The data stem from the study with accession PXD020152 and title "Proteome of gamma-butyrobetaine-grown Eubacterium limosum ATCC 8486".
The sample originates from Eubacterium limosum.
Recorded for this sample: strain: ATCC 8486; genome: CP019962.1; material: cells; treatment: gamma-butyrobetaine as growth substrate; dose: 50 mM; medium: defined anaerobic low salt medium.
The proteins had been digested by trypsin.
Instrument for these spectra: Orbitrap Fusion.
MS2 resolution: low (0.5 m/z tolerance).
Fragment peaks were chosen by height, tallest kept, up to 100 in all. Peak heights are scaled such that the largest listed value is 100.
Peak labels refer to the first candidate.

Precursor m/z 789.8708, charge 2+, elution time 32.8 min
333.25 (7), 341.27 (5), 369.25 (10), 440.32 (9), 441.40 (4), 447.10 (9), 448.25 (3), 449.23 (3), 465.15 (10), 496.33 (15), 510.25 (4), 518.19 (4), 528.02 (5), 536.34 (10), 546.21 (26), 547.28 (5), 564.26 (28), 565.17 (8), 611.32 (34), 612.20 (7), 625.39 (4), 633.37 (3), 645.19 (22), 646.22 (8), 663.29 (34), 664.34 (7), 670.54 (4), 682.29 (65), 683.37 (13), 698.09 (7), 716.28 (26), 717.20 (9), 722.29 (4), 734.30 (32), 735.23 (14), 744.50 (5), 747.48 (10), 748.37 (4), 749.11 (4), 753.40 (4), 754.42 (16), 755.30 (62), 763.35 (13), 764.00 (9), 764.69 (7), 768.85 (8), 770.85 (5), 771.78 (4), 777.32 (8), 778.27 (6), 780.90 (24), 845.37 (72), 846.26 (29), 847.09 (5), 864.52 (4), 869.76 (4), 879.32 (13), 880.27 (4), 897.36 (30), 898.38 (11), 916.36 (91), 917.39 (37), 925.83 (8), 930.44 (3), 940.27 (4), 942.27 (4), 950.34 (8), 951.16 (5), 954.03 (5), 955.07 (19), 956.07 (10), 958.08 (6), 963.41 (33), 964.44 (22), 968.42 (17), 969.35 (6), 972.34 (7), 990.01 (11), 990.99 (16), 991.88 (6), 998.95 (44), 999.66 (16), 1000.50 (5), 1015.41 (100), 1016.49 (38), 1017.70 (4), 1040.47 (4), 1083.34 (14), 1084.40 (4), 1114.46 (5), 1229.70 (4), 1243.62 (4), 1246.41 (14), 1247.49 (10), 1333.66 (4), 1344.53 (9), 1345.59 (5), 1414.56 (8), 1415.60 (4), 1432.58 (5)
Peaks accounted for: 333.25: y3 | 447.10: b4-H2O | 448.25: b4-H2O M+1 | 465.15: b4 | 496.33: y4 | 546.21: b5-H2O | 547.28: b5-H2O M+1 | 564.26: b5 | 565.17: b5 M+1 | 611.32: y5 | 612.20: y5 M+1 | 645.19: b6-H2O | 646.22: b6-H2O M+1 | 663.29: b6 | 682.29: y6 | 683.37: y6 M+1 | 716.28: b7-H2O | 717.20: b7-H2O M+1 | 734.30: b7 | 735.23: b7 M+1 | 780.90: precursor-H2O^2+ | 845.37: y7 | 846.26: y7 M+1 | 879.32: b8-H2O | 880.27: b8-H2O M+1 | 897.36: b8 | 916.36: y8 | 917.39: y8 M+1 | 950.34: b9-H2O | 951.16: b9-H2O M+1 | 968.42: b9 | 969.35: b9 M+1 | 1015.41: y9 | 1016.49: y9 M+1 | 1083.34: b10 | 1084.40: b10 M+1 | 1114.46: y10 | 1229.70: y11 | 1246.41: b11 | 1247.49: b11 M+1 | 1333.66: b12 | 1344.53: y12 | 1345.59: y12 M+1 | 1414.56: b13-H2O | 1415.60: b13-H2O M+1 | 1432.58: b13
Proposed sequence: SFDDVVAYADYSVK (confidence 99%)
Modifications: none
Theoretical neutral mass: 1577.7250 Da
Precursor mass error: +1.3 ppm
Precursor neutral mass: 1577.727 Da
Order taken from the database: S1-F2